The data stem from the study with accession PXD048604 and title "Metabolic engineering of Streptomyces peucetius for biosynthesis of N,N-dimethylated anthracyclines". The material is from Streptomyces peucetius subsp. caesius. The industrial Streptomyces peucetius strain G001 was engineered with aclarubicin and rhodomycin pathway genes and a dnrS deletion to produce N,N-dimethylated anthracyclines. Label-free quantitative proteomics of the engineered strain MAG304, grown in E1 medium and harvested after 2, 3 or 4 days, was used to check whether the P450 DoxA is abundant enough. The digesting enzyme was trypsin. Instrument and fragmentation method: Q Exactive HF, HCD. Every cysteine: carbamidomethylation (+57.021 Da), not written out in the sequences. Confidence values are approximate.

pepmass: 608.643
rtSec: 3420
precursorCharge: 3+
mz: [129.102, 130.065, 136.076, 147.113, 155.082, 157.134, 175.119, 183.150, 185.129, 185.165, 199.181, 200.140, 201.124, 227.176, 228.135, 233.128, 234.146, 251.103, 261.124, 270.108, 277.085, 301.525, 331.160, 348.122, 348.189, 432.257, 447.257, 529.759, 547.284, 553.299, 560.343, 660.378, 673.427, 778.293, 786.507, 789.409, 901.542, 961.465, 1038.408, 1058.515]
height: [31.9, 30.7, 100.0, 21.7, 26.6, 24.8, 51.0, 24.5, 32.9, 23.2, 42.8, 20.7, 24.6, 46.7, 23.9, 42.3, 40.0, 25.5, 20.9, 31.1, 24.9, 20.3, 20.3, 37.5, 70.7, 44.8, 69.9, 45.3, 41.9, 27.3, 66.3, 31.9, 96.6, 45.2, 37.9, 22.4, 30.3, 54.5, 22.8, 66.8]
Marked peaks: {"147.113": "y(1) +K", "234.146": "y(2) +S", "348.189": "y(3) +N", "447.257": "y(4) +V", "560.343": "y(5) +I", "673.427": "y(6) +L", "786.507": "y(7) +I", "277.085": "b(2) +M(+15.99)E", "348.122": "b(3) +A", "778.293": "b(7)", "1038.408": "b(9) +PY", "129.102": "y(1)-H2O", "331.160": "y(3)-NH3", "199.181": "int(IL-CO)", "201.124": "int(SL)", "227.176": "int(IL)", "233.128": "int(PY-CO)", "261.124": "int(PY)", "136.076": "imm Y"}
Potential peptides:
  M(+15.99)EASLDDPYILIVNSK - almost certain
Modifications: oxidation on M1
Formula: C80H130N18O28S
Calculated mass: 1822.9023 Da
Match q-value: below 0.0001
Taxon: Streptomyces peucetius
Neutral mass: 1822.907 Da